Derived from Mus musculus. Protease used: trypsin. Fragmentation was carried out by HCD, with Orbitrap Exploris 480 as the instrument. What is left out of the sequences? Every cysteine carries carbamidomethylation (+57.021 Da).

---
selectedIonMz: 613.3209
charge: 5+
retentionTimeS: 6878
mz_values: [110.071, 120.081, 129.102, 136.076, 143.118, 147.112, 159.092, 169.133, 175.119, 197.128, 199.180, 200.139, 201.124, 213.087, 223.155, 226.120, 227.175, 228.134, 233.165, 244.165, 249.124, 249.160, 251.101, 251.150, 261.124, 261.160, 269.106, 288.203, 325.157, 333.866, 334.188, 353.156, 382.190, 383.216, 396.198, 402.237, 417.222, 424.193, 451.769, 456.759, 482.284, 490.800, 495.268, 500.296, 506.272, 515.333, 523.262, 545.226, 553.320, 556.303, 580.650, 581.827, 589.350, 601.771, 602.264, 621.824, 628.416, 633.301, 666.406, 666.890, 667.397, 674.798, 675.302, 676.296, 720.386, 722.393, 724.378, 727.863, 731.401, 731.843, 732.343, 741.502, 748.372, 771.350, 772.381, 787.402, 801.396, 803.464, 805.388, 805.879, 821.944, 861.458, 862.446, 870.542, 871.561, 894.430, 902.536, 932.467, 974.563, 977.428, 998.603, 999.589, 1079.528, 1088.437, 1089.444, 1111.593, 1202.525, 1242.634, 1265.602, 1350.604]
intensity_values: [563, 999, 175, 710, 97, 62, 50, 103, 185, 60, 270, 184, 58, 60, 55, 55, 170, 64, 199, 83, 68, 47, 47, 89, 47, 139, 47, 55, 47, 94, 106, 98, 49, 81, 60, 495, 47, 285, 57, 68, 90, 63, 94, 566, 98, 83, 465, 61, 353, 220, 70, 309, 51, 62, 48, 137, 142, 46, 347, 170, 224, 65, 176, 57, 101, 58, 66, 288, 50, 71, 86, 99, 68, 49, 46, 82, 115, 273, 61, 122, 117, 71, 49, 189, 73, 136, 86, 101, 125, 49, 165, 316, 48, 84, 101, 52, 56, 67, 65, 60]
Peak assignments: {"175.119": "y1 +R", "383.216": "y3 +HA", "482.284": "y4 +V", "553.320": "y5 +A", "666.406": "y6 +L", "803.464": "y7 +H", "402.237": "y7^2", "902.536": "y8 +V", "451.769": "y8^2", "999.589": "y9 +P", "500.296": "y9^2", "333.866": "y9^3", "581.827": "y10^2 +Y", "731.401": "y13^2 +EGL", "862.446": "y15^2 +DF", "353.156": "b4", "424.193": "b5 +A", "523.262": "b6 +V", "748.372": "b8 +PQ", "861.458": "b9 +I", "1111.593": "b11 +LH", "556.303": "b11^2", "1242.634": "b12 +M", "621.824": "b12^2", "727.863": "b14^2 +PD", "801.396": "b15^2 +F", "894.430": "b17^2 +EG", "722.393": "y13-H2O^2", "396.198": "a5", "495.268": "a6", "169.133": "int. VP-CO", "197.128": "int. VP", "199.180": "int. IL-CO", "213.087": "int. PD", "223.155": "int. LH-CO", "226.120": "int. PQ", "227.175": "int. IL", "251.150": "int. LH", "261.124": "int. YP", "269.106": "int. HM", "334.188": "int. PVH", "382.190": "int. LHM", "589.350": "int. PQILH", "720.386": "int. PQILHM", "110.071": "Imm-H", "120.081": "Imm-F", "136.076": "Imm-Y"}
Candidate peptides: {"SGAHAVPQILHMPDFEGLYPVHLAVHAR": "99%"}
PTMs: none; Precursor mass error: -0.9 ppm; Explained intensity: 66%; Cleavages seen: 20 of 27; Protein match: Nuclear factor NF-kappa-B p100 subunit (Nfkb2, Q9WTK5); Position in protein: 584-611; Measured neutral mass: 3061.568 Da; Order not shown by the fragments: S1-H4, P7-Q8, L10-H11, E16-G17, H26-A27
Probably mixed in: NLQEILIGAVR, 2+, precursor 613.37. Ions: b2 228.134, y5 515.333, y6 628.416, y7 741.502, y8 870.542, y9 998.603